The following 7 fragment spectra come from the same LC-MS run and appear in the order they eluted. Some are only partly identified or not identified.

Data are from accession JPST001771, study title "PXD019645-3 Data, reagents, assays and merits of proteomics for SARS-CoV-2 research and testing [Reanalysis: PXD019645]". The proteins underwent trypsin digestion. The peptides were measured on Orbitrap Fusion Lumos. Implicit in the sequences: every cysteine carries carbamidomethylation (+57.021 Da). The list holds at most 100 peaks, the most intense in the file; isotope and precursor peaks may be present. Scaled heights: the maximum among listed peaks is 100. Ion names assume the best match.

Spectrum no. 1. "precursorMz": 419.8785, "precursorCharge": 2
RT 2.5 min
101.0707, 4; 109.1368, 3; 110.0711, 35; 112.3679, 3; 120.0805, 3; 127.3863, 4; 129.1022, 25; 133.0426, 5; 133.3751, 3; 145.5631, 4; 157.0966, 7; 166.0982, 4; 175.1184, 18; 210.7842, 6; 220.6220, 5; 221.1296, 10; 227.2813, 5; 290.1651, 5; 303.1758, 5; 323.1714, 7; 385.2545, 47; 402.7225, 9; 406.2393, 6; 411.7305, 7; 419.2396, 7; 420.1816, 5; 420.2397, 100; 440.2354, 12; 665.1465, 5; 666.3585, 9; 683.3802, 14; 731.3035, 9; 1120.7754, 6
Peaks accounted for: no assignments
Interpretation: unknown

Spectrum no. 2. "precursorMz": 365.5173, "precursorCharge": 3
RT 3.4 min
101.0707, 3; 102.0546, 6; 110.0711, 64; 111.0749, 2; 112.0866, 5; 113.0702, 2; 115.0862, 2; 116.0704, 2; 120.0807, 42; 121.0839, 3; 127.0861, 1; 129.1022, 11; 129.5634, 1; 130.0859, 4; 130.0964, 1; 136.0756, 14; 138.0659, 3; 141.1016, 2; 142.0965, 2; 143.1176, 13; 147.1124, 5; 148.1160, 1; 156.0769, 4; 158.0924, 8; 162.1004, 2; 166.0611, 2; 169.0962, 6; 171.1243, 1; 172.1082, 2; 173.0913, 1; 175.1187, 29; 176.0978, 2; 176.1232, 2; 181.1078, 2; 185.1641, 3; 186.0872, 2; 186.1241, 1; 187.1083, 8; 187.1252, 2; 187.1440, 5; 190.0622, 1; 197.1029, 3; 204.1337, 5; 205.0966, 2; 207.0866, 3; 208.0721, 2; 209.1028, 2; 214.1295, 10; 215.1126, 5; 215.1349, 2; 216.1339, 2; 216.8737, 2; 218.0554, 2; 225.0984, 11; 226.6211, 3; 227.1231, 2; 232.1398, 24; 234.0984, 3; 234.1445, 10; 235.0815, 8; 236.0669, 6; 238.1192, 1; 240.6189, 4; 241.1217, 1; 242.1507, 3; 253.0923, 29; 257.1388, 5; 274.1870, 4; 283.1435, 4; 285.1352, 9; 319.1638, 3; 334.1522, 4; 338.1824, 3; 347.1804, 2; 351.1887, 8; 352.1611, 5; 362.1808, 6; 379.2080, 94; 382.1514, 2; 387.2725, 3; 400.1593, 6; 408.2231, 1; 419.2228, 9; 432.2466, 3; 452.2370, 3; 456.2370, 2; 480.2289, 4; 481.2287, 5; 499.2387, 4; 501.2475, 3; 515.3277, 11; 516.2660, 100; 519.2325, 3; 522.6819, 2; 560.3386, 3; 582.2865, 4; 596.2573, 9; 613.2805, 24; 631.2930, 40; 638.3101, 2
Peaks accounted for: no assignments
Interpretation: none found

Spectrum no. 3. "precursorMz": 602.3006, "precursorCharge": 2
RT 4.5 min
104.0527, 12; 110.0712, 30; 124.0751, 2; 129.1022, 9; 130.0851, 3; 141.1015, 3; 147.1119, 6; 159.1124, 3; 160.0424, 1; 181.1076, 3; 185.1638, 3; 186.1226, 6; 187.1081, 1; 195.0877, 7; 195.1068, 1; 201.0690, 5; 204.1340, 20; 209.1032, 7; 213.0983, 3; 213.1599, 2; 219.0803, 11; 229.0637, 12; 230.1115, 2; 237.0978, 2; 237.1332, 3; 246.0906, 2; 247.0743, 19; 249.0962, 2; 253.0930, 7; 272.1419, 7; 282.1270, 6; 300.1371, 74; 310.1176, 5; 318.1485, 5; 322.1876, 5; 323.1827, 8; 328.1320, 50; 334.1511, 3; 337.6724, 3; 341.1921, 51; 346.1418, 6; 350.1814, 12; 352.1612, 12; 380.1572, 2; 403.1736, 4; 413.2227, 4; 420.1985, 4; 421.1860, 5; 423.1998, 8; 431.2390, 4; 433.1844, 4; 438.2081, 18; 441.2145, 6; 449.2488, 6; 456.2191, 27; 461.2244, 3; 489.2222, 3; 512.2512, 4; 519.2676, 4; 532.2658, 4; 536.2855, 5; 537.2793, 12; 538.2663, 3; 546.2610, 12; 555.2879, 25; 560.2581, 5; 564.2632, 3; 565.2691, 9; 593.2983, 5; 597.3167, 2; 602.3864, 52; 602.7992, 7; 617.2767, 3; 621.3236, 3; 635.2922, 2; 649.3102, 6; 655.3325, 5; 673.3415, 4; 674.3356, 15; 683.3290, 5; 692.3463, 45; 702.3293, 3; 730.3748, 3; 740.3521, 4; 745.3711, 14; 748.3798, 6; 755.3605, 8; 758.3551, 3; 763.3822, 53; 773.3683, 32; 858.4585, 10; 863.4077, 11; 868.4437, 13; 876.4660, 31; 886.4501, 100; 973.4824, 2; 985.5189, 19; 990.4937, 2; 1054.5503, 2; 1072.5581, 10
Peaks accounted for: no assignments
Interpretation: none found

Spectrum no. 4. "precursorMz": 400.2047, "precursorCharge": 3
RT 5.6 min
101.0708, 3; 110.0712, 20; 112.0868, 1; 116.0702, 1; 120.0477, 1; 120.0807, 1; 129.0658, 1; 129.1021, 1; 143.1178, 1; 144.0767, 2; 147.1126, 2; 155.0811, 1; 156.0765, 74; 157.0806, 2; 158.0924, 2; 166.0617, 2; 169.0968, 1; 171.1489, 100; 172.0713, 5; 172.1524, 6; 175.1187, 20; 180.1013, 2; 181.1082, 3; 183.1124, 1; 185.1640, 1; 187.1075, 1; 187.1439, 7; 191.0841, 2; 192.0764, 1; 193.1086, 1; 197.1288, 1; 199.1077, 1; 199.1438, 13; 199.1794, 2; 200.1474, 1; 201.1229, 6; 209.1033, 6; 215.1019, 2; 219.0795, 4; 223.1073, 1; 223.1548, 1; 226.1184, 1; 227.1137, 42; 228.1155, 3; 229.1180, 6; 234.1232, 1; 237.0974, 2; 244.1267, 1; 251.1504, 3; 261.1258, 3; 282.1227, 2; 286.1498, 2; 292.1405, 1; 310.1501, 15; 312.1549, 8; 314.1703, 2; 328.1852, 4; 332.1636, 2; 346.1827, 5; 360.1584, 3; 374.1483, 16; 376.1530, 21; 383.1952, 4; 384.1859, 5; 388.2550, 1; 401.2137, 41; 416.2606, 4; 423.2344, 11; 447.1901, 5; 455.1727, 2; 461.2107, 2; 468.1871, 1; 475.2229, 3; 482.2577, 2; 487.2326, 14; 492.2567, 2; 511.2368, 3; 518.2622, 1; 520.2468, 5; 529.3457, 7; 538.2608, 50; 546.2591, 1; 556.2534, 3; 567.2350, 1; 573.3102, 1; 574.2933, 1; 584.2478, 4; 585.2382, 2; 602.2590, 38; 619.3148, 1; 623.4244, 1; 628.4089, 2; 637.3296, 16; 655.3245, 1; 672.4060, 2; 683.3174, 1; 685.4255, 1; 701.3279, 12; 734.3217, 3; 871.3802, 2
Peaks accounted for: no assignments
Interpretation: unassigned

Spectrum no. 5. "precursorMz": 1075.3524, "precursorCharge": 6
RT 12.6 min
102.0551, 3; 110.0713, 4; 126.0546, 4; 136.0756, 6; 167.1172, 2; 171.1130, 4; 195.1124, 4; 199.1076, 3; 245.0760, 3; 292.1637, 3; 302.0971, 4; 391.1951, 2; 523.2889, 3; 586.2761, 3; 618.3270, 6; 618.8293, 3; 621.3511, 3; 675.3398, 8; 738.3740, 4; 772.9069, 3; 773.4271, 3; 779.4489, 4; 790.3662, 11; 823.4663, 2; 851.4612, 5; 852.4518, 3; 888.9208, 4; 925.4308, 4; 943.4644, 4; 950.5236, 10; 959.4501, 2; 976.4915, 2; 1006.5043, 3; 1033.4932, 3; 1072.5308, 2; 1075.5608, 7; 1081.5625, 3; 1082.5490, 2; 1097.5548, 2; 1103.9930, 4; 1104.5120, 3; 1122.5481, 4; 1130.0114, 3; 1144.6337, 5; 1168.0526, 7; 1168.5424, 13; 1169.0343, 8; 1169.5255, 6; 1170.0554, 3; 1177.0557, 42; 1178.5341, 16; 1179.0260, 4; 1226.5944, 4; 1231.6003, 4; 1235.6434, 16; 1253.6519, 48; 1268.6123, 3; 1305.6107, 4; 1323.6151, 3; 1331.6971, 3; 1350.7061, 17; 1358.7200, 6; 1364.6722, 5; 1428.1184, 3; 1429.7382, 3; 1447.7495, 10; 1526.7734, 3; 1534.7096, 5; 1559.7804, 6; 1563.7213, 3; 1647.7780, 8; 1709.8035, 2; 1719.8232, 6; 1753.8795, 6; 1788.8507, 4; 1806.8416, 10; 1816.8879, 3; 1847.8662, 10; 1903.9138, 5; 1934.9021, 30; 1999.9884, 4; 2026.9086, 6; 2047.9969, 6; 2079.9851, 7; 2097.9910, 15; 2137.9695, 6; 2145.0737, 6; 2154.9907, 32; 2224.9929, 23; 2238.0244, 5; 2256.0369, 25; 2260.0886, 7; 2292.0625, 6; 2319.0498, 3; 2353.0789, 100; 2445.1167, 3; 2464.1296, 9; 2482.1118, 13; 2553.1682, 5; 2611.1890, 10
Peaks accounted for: no assignments
Interpretation: unassigned

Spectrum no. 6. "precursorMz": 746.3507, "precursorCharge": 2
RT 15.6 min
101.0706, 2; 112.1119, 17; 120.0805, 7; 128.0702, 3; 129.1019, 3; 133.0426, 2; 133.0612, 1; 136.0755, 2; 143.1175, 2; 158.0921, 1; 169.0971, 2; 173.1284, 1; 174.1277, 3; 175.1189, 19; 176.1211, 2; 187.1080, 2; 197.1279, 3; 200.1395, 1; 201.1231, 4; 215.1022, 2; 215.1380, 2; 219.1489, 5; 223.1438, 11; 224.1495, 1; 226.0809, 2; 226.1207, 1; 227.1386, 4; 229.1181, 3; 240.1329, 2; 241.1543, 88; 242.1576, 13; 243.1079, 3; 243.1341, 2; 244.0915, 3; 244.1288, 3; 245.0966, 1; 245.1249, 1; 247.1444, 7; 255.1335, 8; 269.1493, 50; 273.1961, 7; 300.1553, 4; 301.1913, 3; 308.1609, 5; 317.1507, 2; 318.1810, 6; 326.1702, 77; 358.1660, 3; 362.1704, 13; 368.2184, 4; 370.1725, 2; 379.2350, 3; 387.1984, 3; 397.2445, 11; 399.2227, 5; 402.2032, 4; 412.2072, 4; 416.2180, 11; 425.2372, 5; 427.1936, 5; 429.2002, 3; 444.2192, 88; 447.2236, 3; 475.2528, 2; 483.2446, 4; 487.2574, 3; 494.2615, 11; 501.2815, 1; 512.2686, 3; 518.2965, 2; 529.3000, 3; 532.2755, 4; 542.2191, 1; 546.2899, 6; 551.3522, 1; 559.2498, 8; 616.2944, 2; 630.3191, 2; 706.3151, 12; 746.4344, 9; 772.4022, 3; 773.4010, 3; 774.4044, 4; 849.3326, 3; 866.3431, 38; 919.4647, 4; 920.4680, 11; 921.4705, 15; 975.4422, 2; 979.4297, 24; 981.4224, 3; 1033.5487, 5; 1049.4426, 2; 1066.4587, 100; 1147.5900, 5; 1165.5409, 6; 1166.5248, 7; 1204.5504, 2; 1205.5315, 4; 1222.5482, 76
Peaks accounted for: no assignments
Interpretation: no peptide assigned

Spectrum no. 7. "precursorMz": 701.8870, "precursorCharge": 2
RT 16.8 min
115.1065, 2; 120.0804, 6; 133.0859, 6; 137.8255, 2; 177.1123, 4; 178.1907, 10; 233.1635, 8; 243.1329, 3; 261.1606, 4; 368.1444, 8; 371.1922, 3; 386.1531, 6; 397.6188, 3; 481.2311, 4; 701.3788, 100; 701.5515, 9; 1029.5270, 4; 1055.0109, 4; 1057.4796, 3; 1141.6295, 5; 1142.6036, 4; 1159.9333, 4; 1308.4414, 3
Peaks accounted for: no assignments
Interpretation: unassigned